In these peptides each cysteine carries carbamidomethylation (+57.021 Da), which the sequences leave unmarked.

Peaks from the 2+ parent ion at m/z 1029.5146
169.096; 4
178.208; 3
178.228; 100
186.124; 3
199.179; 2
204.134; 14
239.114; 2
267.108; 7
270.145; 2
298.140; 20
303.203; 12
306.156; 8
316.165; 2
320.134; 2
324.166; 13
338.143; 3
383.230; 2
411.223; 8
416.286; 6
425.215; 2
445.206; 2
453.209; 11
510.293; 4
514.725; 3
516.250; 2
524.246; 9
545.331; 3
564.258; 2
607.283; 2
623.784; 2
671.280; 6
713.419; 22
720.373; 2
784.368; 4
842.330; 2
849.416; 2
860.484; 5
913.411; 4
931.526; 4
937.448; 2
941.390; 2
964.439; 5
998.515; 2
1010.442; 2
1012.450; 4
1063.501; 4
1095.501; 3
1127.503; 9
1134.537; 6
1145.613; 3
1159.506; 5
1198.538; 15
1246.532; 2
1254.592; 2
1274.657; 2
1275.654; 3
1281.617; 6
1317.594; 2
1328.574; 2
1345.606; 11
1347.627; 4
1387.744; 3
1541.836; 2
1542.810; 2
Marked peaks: y2 +GK at 204.13; y3 +V at 303.20; y4 +I at 416.29; y5 +E at 545.33; y7 +PA at 713.42; y8 +F at 860.48; y9 +A at 931.53; y11 +DV at 1145.61; y12 +E at 1274.66; y13 +L at 1387.74; b3 +SVH at 324.17; b4 +E at 453.21; b5 +A at 524.25; b6 +M[+15.9949] at 671.28; b7 +L at 784.37; b8 +E at 913.41; b9²⁺ +D at 514.73; b10 +V at 1127.50; b10²⁺ at 564.26; b11 +A at 1198.54; b12 +F at 1345.61; y2-H2O at 186.12; b2-H2O at 169.10; b3-H2O at 306.16; b6-CH4SO at 607.28; b9-CH4SO at 964.44; b10-CH4SO at 1063.50; b11-CH4SO at 1134.54; b12-CH4SO at 1281.62; a4 at 425.22; int(HE-CO) at 239.11; int(HE) at 267.11; int(PAE) at 298.14; int(AFP) at 316.17; int(HEA-H2O) at 320.13; int(HEA) at 338.14; int(PAEI) at 411.22; int(FPAE) at 445.21; int(PAEIV) at 510.29; y12 M+1 at 1275.65
Candidate: SVHEAM[+15.9949]LEDVAFPAEIVGK
Est. probability: 99%
Formula: C91H144N22O30S
Calculated monoisotopic mass: 2057.0139 Da
Mass error: +0.3 ppm
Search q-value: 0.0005
Precursor neutral mass: 2057.015 Da
Cleavage: one end was not made by the enzyme
Residues the ladder does not order: S1-H3, P13-A14, G18-K19

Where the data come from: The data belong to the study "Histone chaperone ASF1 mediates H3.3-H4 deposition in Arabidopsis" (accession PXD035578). The biological material was derived from Arabidopsis thaliana. The study asks whether the Arabidopsis histone chaperone ASF1 works with the HIRA (H3.3) or CAF-1 (H3.1) deposition pathway. Immunoprecipitation-mass spectrometry of tagged ASF1A and ASF1B from inflorescences identified interacting proteins, alongside genetic, chromatin and transcriptomic analyses of asf1 mutants. The sample: strain: Col-0; method: IP-MS, 140 min gradient, Orbitrap. The proteins underwent trypsin digestion. Peptide fragmentation: HCD.